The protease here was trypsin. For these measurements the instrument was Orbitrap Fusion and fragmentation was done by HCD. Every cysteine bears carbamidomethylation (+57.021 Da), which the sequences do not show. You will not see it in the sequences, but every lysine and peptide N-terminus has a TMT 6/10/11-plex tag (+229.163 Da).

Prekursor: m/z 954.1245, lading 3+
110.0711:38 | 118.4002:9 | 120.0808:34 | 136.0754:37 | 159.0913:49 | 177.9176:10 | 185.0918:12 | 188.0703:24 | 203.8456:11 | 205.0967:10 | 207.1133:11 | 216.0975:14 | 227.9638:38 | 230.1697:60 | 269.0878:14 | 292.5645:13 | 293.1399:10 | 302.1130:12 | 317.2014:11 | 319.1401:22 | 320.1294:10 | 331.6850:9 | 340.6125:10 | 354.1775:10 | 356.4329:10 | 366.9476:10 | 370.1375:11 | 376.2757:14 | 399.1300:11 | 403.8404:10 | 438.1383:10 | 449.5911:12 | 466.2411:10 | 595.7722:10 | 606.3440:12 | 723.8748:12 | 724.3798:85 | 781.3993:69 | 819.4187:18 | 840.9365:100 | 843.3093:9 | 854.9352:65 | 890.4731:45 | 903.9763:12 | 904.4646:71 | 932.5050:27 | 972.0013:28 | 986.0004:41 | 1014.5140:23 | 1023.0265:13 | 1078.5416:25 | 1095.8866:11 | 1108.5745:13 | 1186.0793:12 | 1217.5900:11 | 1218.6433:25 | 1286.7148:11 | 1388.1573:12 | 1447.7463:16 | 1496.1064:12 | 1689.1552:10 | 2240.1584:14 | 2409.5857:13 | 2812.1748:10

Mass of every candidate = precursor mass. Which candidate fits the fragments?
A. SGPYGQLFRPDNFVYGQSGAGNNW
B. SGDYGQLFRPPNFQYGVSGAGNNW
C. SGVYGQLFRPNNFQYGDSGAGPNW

A fits best.

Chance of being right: 99%
Matched peaks: 205.0967 y1, 319.1401 y2, 317.2014 b1, 819.4187 b6, 932.5050 b7, 1447.7463 b11, 724.3798 b11(2+), 781.3993 b12(2+), 854.9352 b13(2+), 904.4646 b14(2+), 986.0004 b15(2+), 1014.5140 b16(2+), 1078.5416 b17(2+), 1186.0793 b20(2+), 302.1130 y2-NH3, 1218.6433 b9-NH3, 216.0975 int. QS, 120.0808 imm(F), 136.0754 imm(Y), 159.0913 imm(W), 230.1697 tag ion